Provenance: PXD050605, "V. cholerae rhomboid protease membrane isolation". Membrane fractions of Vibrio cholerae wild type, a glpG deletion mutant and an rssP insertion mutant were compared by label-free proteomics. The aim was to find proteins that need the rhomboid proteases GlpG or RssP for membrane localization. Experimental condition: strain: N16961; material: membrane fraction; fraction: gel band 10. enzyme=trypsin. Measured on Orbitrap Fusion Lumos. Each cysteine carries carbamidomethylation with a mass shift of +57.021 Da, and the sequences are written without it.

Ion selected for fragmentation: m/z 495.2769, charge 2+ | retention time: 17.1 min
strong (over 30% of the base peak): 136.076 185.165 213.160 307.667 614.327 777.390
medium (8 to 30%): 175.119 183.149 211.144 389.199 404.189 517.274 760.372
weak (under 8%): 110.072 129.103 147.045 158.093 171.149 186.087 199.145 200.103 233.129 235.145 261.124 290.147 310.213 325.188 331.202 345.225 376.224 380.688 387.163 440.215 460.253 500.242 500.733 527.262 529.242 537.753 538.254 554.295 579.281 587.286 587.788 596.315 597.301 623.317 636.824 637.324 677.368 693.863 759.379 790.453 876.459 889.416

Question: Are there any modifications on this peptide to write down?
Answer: None to report.

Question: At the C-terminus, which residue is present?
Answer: Residue: arginine (R).

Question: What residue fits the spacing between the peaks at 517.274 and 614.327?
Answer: The peaks are 97.053 apart, matching proline (P) with residue mass 97.053.

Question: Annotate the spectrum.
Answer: y5 614.327, y6 777.390, a2 185.165, y5++ 307.667, b2 213.160, immonium Y 136.076, y6++ 389.199, internal-PI-CO 183.149, y1 175.119, y4 517.274, internal-PI 211.144, y3 404.189, y7 876.459, y5-NH3 597.301, internal-YP-CO 233.129, internal-YP 261.124, y6-NH3++ 380.688, y3-NH3 387.163, y6-H2O 759.379, b3 376.224, internal-PIND 440.215, y2 290.147, y1-NH3 158.093, y5-H2O 596.315, internal-PIN 325.188, y4-NH3 500.242

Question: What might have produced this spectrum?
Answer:
  LVYPINDR (99%)

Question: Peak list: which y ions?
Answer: y1, y2, y3, y4, y5, y6 and y7.

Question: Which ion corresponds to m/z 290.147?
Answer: The ion at m/z 290.147 is y2, corresponding to the last 2 residues (DR), charge 1+.